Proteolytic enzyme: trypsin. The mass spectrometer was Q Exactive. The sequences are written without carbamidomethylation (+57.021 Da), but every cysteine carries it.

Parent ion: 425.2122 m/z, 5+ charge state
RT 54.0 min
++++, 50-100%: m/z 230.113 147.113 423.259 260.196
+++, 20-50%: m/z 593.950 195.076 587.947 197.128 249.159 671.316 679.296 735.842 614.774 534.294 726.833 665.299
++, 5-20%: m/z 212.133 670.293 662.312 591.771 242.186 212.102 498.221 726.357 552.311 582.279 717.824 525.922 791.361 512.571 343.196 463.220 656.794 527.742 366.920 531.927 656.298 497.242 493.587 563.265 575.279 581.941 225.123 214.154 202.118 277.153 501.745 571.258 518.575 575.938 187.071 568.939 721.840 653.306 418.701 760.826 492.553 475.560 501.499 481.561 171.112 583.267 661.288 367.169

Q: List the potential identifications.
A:
1. TQLGEDHEKTKESSEYLK, secure

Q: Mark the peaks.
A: 147.113 [y1] | 171.112 [internal LG] | 187.071 [internal GE] | 202.118 [a2] | 212.102 [b2-H2O] | 212.133 [y3++] | 230.113 [b2] | 242.186 [y2-H2O] | 249.159 [internal YL-CO] | 260.196 [y2] | 277.153 [internal YL] | 343.196 [b3] | 423.259 [y3] | 493.587 [y12+++] | 531.927 [y13+++] | 534.294 [y4-H2O] | 593.950 [y15+++] | 726.357 [y6]

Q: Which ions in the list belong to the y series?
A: y1, y2, y3, y6, y12, y13 and y15.

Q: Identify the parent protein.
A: Clustered mitochondria protein homolog (CLUH, O75153, Homo sapiens), residues 1178 to 1195; number of other genes with the same peptide: 1.

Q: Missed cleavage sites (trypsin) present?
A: n = 2; after K9 and K11.